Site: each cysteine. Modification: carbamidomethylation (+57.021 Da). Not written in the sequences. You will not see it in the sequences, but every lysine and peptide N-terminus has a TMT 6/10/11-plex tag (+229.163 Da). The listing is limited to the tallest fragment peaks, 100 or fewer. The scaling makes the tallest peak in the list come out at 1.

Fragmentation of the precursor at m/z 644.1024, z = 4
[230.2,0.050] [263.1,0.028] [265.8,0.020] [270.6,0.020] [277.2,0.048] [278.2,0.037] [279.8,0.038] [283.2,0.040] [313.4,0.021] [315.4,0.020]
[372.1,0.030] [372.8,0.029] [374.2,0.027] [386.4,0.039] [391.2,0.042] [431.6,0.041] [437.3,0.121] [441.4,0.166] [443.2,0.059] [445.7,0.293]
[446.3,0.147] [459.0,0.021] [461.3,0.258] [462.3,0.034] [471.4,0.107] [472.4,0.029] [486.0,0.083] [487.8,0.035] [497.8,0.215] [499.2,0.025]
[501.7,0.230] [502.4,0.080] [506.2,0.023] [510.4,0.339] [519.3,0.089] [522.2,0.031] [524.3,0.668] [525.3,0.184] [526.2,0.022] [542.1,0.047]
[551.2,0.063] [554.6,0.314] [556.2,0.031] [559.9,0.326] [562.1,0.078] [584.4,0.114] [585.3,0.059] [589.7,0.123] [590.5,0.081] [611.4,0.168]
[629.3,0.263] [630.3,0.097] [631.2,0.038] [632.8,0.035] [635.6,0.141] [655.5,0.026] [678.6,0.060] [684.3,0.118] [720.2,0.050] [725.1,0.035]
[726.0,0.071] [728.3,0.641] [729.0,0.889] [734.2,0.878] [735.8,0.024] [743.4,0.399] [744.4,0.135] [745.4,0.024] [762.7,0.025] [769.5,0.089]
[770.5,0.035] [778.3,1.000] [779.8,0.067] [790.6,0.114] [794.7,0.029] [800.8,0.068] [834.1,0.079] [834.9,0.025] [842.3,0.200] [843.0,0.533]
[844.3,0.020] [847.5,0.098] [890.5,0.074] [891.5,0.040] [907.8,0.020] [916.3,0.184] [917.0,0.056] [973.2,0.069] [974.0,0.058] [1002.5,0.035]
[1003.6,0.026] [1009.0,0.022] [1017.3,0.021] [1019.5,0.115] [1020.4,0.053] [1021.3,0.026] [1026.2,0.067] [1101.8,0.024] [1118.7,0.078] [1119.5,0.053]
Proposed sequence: SGSPANFEVYNALLKPHDR (99%)
Mods: only the fixed ones
Formula: C110[13C]8H183N29[15N]2O33
Bonds covered: 11 of 18
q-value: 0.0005
Protein's organism: Paratrimastix pyriformis
Precursor neutral mass: 2572.380 Da
Annotated peaks: y11(2+) at 778.3; b12(2+) or y17(3+) at 734.2; y4 at 524.3; y10(2+) at 728.3; b6 at 743.4; b8(2+) at 510.4; b9(2+) at 559.9; y7(2+) at 554.6; b5 at 629.3; b3 at 461.3; y6(2+) at 497.8; y12(2+) at 842.3; y13(2+) at 916.3; y4 13C at 525.3; b5-H2O or y13(3+) at 611.4; y5(2+) at 441.4; b6 13C at 744.4; b8 at 1019.5; b13(2+) at 790.6; b5 13C at 630.3; y11(3+) at 519.3; y10(3+) at 486.0; b9 at 1118.7; b7 at 890.5; b8 13C at 1020.4; b9 13C at 1119.5; b7 13C at 891.5; b3 13C at 462.3; b2 at 374.2

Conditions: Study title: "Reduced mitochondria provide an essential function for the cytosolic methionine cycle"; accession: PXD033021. Origin (species): Paratrimastix pyriformis. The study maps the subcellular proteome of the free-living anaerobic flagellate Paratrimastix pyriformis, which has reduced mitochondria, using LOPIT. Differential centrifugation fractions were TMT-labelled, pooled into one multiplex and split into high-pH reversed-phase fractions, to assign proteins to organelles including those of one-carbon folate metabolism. The sample: material: cells; tmt channels: differential centrifugation subcellular fractions (LOPIT). The protease here was trypsin. Fragment spectra were generated by CID and measured on Orbitrap Fusion. Fragments were measured at unit resolution, so match them within 0.5 m/z.